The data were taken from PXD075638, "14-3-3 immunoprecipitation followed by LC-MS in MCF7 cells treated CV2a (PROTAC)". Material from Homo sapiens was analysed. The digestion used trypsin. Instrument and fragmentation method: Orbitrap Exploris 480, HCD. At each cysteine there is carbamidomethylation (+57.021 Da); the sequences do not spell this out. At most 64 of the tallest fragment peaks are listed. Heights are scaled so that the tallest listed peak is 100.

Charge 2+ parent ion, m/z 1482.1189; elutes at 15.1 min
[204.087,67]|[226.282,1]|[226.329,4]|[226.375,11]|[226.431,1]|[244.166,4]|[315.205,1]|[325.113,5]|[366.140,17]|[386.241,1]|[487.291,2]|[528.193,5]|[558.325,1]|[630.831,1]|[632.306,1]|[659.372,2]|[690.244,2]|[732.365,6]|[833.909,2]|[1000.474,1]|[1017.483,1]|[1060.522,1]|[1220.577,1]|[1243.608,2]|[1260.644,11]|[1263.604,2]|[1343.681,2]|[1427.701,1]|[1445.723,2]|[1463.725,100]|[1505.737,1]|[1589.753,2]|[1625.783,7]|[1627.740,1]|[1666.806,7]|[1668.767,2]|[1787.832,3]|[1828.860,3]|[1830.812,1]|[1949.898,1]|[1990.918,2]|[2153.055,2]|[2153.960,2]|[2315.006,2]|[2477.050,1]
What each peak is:
y2 244.166
y3 315.205
y4 386.241
y5 487.291
y6 558.325
y7 659.372
y11 1060.522
b11 1017.483
b11-NH3 1000.474
HexNAc oxonium 204.087
HexHexNAc oxonium 366.140
Hex2HexNAc oxonium 528.193
Y0^2 630.831
Y1^2 732.365
Y2^2 833.909
Y0 1260.644
Y1 1463.725
Y2 1666.806
Y3 1828.860
Y4 1990.918
First choice: SISEN(+1702.58)ATATAAPK 90%
Mass error: +2.1 ppm
Matched intensity: 80%
Backbone bonds with an ion: 7 of 12
Protein: SUN domain-containing ossification factor (SUCO, Q9UBS9)
Measured neutral mass: 2962.223 Da